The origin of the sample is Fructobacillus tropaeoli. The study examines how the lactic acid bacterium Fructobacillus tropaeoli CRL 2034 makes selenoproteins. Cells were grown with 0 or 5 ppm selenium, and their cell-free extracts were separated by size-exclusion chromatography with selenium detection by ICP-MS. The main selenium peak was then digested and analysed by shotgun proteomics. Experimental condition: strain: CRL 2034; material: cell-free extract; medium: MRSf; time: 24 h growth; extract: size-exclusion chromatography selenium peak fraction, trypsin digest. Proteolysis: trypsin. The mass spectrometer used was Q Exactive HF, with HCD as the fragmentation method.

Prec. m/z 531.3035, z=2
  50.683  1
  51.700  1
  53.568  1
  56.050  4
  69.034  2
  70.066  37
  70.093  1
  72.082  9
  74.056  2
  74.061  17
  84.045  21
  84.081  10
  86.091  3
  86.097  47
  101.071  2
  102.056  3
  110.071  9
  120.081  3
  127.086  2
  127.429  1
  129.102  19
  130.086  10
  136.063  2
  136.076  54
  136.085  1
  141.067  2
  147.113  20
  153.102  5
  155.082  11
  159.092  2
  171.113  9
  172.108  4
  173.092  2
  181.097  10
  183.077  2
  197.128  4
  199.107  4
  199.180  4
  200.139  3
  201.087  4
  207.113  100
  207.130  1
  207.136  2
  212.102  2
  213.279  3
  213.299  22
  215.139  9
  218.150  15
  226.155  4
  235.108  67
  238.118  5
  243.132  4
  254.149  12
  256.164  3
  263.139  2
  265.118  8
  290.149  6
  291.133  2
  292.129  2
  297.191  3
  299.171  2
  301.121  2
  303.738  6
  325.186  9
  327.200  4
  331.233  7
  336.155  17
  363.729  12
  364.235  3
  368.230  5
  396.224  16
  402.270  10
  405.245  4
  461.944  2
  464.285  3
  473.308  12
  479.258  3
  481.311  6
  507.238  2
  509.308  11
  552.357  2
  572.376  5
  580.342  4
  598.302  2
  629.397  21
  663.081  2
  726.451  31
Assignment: AYTPGVAALAK
Certainty: 0.99
Modified residues: none | Chemical formula: C49H80N12O14 | Monoisotopic mass: 1060.5917 Da | Intensity explained: 76% | Bond coverage: 9 of 10 | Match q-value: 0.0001 | Residues the ladder does not order: A1-Y2
Identified fragments:
y1 +K: 147.113
y2 +A: 218.150
y3 +L: 331.233
y4 +A: 402.270
y5 +A: 473.308
y6 +V: 572.376
y7 +G: 629.397
y8 +P: 726.451
y8²⁺: 363.729
b2 +AY: 235.108
b3 +T: 336.155
y1-H2O: 129.102
y1-NH3: 130.086
y2-H2O: 200.139
y9-H2O²⁺: 405.245
a2: 207.113
internal PG-CO: 127.086
internal PG: 155.082
internal VA: 171.113
internal TP-H2O: 181.097
internal TP: 199.107
internal PGV: 254.149
internal AAL: 256.164
internal YT: 265.118
internal GVAA: 299.171
internal PGVA: 325.186
internal AALA: 327.200
internal PGVAA: 396.224
internal PGVAAL: 509.308
P immonium: 70.066
V immonium: 72.082
T immonium: 74.061
K-NH3 immonium: 84.081
L/I immonium: 86.097
Y immonium: 136.076